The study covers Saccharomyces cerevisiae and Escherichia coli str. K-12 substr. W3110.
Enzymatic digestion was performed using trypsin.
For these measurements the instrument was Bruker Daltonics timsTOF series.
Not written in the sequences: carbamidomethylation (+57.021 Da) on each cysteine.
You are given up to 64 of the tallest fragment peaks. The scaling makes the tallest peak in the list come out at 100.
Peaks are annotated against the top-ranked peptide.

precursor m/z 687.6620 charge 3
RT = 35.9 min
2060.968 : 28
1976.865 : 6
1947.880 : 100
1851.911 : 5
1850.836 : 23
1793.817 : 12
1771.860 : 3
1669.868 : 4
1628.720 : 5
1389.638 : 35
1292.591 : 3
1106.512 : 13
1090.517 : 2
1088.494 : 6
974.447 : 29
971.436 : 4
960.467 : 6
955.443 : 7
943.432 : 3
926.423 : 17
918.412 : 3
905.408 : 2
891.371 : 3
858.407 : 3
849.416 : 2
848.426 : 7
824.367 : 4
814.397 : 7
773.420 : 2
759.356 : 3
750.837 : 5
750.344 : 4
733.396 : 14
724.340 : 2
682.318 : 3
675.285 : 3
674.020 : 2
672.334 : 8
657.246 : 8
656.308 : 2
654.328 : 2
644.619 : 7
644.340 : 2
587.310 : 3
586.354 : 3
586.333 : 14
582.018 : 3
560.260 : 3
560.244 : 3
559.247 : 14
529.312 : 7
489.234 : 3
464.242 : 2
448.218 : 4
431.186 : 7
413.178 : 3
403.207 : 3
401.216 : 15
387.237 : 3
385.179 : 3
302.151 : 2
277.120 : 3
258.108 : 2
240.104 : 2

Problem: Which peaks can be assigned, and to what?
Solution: 401.22 y3 +PER, 529.31 y4 +K, 586.33 y5 +G, 733.40 y6 +F, 848.43 y7 +D, 489.23 y8++ +E, 1106.51 y9 +E, 1292.59 y10 +W, 1389.64 y11 +P, 759.36 y12++ +Q, 1793.82 y14 +FE, 1850.84 y15 +G, 1947.88 y16 +P, 974.45 y16++, 672.33 b6, 1088.49 y9-H2O, 750.34 y12-H2O++, 750.84 y12-NH3++, 1628.72 y13-H2O, 654.33 b6-H2O, 644.34 a6, 2060.97 precursor, 258.11 internal EQ, 277.12 internal FE, 302.15 internal PGF, 448.22 internal DFGK, 559.25 internal PGFEQ, 656.31 internal PGFEQP

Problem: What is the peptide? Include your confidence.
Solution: IPGFEQPWEEDFGKPER - 0.99

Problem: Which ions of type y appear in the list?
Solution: y3, y4, y5, y6, y7, y8, y9, y10, y11, y12, y14, y15 and y16.

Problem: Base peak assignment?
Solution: m/z 1947.880 is due to y16, that is, the last 16 residues (PGFEQPWEEDFGKPER), charge 1+.

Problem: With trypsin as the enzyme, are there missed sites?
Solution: It has none.

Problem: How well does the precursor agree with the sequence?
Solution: That is an error of +0.1 ppm, since the calculated m/z is 687.6619.